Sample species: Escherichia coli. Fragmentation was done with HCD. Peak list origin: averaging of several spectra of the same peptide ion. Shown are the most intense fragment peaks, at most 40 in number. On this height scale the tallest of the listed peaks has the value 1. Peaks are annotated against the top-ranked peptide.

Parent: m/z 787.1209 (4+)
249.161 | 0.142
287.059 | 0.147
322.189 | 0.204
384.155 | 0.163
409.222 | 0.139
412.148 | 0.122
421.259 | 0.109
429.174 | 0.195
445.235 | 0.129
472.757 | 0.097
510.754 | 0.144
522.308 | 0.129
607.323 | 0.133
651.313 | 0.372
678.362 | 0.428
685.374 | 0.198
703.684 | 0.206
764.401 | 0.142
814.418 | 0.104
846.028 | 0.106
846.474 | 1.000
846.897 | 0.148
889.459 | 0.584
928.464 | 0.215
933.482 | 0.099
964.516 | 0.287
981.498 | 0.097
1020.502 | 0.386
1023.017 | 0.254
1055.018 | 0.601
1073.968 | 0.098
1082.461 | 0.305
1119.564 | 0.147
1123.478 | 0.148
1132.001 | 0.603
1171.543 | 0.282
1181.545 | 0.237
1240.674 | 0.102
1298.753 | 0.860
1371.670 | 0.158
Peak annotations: 409.222 y3+; 522.308 y4+; 685.374 y5+; 814.418 y6+; 928.464 y7+; 1171.543 y9+; 1371.670 y11+; 322.189 b3+; 421.259 b4+; 607.323 b6+; 678.362 b7+; 889.459 b9+; 445.235 b9++; 1020.502 b10+; 510.754 b10++; 1119.564 b11+
Putative IDs:
* ALHVGEAPNMVVCW(+15.99)GGHSINENEYLYAR (high, 90%)
* ALHVGEAPNMVVCWGGH(+15.99)SINENEYLYAR (very low, 10%)
Same sequence; the site is what is uncertain.
Mods: oxidation on W14 | Formula: C138H205N39O42S2 | Backbone bonds with an ion: 14 of 27 | From protein: Pyrimidine/purine nucleotide 5'-monophosphate nucleosidase (ppnN, P0ADR8) | Location: 141-168 | Taxon: Escherichia coli | Residues the ladder does not order: A1-H3, G5-E6, P8-N9, V12-H17, S18-I19, N20-E21, Y26-R28